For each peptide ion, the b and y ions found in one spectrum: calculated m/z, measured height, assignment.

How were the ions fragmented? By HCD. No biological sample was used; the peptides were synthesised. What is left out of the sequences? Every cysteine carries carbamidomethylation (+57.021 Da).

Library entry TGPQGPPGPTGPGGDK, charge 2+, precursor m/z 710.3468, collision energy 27
147.113 5 y1
256.129 3 b3
262.140 2 y2
384.188 19 b4
441.209 21 b5
473.235 8 y5
490.246 7 y11²⁺
530.257 8 y6
538.262 6 b6
631.305 100 y7
631.312 100 y14²⁺
659.823 15 y15²⁺
692.336 7 b8
728.357 8 y8
785.379 7 y9
882.432 25 y10
890.437 3 b10
947.458 3 b11
979.484 62 y11
1036.506 51 y12
1164.564 3 y13

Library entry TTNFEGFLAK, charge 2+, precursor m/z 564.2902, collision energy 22
147.113 6 y1
203.103 62 b2
218.150 9 y2
317.146 9 b3
331.234 5 y3
406.221 1 y7²⁺
463.243 16 y8²⁺
464.214 8 b4
478.302 3 y4
513.766 15 y9²⁺
535.324 22 y5
593.257 4 b5
650.278 1 b6
664.366 31 y6
797.346 1 b7
811.435 34 y7
910.430 1 b8
925.478 100 y8
981.468 2 b9
1026.526 4 y9

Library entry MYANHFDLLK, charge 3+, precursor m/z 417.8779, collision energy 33
147.113 100 y1
187.144 1 y3²⁺
260.197 34 y2
295.111 5 b2
366.148 2 b3
373.281 23 y3
386.721 31 y6²⁺
443.743 20 y7²⁺
479.261 27 y8²⁺
488.308 18 y4
560.793 16 y9²⁺
617.250 2 b5
635.376 34 y5
772.435 19 y6
879.345 4 b7
886.478 10 y7
957.515 6 y8
992.429 2 b8

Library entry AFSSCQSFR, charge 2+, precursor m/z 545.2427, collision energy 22
175.119 5 y1
219.113 39 b2
306.145 10 b3
322.187 4 y2
349.158 4 y5²⁺
392.674 1 y6²⁺
409.219 8 y3
436.190 30 y7²⁺
509.724 16 y8²⁺
537.278 9 y4
697.309 14 y5
784.341 24 y6
871.373 100 y7

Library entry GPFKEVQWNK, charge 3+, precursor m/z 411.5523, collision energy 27
147.113 17 y1
155.081 32 b2
224.121 1 y3²⁺
261.156 23 y2
280.147 2 b5²⁺
288.150 3 y4²⁺
302.150 6 b3
329.682 4 b6²⁺
337.685 2 y5²⁺
393.711 1 b7²⁺
402.206 3 y6²⁺
430.245 4 b4
447.235 53 y3
466.253 37 y7²⁺
486.751 1 b8²⁺
539.788 100 y8²⁺
559.287 23 b5
575.294 23 y4
588.314 8 y9²⁺
658.356 16 b6
674.362 15 y5
803.405 40 y6
931.500 3 y7

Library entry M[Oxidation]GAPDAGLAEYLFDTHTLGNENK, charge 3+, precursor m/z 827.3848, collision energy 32
147.113 3 y1
205.064 100 b2
261.156 10 y2
276.101 72 b3
373.154 1 b4
390.198 2 y3
456.730 1 y8²⁺
488.181 1 b5
504.241 3 y4
507.254 5 y9²⁺
559.218 1 b6
561.263 13 y5
564.768 1 y10²⁺
616.240 1 b7
638.302 2 y11²⁺
674.347 8 y6
694.844 2 y12²⁺
729.324 1 b8
775.394 10 y7
776.376 5 y13²⁺
800.361 1 b9
840.897 2 y14²⁺
876.415 4 y15²⁺
912.453 6 y8
929.403 1 b10
932.957 1 y16²⁺
961.468 4 y17²⁺
996.987 3 y18²⁺
1013.501 8 y9
1054.500 2 y19²⁺
1092.467 1 b11
1103.027 12 y20²⁺
1128.528 8 y10
1275.596 10 y11
1388.680 7 y12
1551.744 5 y13
1680.786 2 y14
1751.823 3 y15